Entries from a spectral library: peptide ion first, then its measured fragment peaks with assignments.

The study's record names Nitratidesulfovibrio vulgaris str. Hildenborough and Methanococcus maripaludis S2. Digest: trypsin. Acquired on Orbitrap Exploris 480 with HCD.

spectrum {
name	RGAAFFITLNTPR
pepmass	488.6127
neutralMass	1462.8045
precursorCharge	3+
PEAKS
961.543|0.017(y8) 865.466|0.031 864.478|0.082(b8) 846.466|0.143(b8-H2O) 836.475|0.034
829.468|0.035 820.451|0.027 814.482|0.142(y7) 796.470|0.035(y7-H2O) 781.313|0.042
763.430|0.209(b7) 761.484|0.026 735.433|0.160(a7) 715.432|0.062 714.431|0.018
711.377|0.021 701.397|0.873(y6) 684.371|0.065(y6-NH3) 683.388|0.055(y6-H2O) 662.420|0.014
661.407|0.016 657.373|0.048 650.343|1.000(b6) 622.348|0.335(a6) 600.348|0.388(y5)
587.368|0.047 583.324|0.045(y5-NH3) 582.339|0.026(y5-H2O) 556.324|0.014 503.275|0.616(b5)
503.177|0.015 482.605|0.031(precursor-H2O+++) 475.279|0.118(a5) 474.286|0.052 470.240|0.080(y4-NH3)
469.252|0.060(y4-H2O) 466.283|0.031 458.247|0.018 443.241|0.022 432.743|0.067(b8++)
423.736|0.041(b8-H2O++) 373.222|0.071(y3) 361.201|0.036 356.205|0.105(b4) 344.199|0.016
329.195|0.022 325.677|0.021(b6++) 300.680|0.016(y5++) 272.172|0.064(y2) 262.122|0.023
255.147|0.083(y2-NH3) 247.078|0.022 234.127|0.022 233.168|0.017 228.136|0.014(int LN)
217.102|0.015 215.140|0.078(int IT) 197.129|0.046(int IT-H2O) 187.145|0.174(int IT-CO) 175.120|0.056(y1)
169.136|0.029 121.086|0.033(Imm-F M+1) 120.081|0.589(Imm-F) 120.071|0.031
}
Confidence: 99%